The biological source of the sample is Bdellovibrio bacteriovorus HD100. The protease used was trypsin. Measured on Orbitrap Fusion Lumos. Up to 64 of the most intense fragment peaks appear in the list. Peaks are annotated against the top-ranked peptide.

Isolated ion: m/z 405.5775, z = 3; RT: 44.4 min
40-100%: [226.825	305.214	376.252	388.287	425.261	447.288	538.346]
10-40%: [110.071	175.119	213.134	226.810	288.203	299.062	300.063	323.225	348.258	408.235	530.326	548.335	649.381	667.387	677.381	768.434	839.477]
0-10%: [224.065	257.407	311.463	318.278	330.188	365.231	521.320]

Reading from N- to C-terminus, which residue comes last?
R, arginine.

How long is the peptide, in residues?
The peptide has 8 residues.

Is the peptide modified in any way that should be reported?
Yes, report a TMTpro tag on the N-terminus.

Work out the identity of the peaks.
110.071,immonium H
175.119,y1
213.134,y3^2+
288.203,y2
305.214,cleaved tag
348.258,a1
376.252,b1
408.235,y3-17
425.261,y3
447.288,b2
521.320,y4-17
530.326,b3-18
538.346,y4
548.335,b3
649.381,y5-18
667.387,y5
677.381,b4
768.434,y6
839.477,y7

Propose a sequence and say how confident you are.
(tmtpro)-AATEIHLR, probability 0.99

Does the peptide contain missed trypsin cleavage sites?
None.

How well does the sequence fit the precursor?
Taking 405.5774 as the calculated m/z, the error equals +0.3 ppm.

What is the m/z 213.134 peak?
The peak at m/z 213.134 is the ion y3^2+, which here means the last 3 residues (HLR), charge 2+.